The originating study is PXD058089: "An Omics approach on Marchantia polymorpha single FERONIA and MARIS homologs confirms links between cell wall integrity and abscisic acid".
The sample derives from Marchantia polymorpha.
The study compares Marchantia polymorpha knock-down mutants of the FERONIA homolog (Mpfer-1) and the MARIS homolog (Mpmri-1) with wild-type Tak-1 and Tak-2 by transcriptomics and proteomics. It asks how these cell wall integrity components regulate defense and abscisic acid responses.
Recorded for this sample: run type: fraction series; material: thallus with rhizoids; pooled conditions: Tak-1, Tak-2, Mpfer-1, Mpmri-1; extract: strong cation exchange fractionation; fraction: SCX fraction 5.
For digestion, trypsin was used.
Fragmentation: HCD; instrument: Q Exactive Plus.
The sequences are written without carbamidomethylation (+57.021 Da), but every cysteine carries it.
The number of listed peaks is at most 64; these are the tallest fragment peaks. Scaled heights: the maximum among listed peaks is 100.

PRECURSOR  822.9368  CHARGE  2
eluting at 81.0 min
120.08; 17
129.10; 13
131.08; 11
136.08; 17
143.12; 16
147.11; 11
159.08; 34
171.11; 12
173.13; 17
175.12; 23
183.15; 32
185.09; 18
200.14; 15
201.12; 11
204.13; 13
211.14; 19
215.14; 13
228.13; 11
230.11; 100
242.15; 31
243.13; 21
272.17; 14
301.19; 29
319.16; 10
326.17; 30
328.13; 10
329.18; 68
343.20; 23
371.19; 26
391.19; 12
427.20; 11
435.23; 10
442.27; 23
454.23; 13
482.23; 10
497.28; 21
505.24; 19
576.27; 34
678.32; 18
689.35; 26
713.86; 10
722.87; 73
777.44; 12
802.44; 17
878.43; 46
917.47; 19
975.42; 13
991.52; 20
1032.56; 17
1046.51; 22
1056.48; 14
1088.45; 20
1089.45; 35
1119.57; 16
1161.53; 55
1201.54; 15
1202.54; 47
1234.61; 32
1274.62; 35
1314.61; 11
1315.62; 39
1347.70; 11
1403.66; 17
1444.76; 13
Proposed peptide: SLPLDQLTVNEYPR 99%
PTMs: none
Calculated mass: 1643.8519 Da
Error: +4.4 ppm
Bonds covered: 9 of 13
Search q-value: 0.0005
From protein: Fe2OG dioxygenase domain-containing protein (Mp_5g06530, A0AAF6BFL5)
Position in protein: 208-221
Species: Marchantia polymorpha
Precursor neutral mass: 1643.859 Da
Stretches of unproven order: S1-L2, P3-L4, T8-V9, N10-E11
Fragment annotation:
136.08,immonium Y
173.13,a2
175.12,y1
201.12,b2
272.17,y2
326.17,int(PLD)
343.20,int(QLT)
435.23,y3
442.27,int(QLTV)
454.23,int(PLDQ)
678.32,y5
713.86,y12-H2O(2+)
722.87,y12(2+)
878.43,y7
991.52,y8
1119.57,y9
1234.61,y10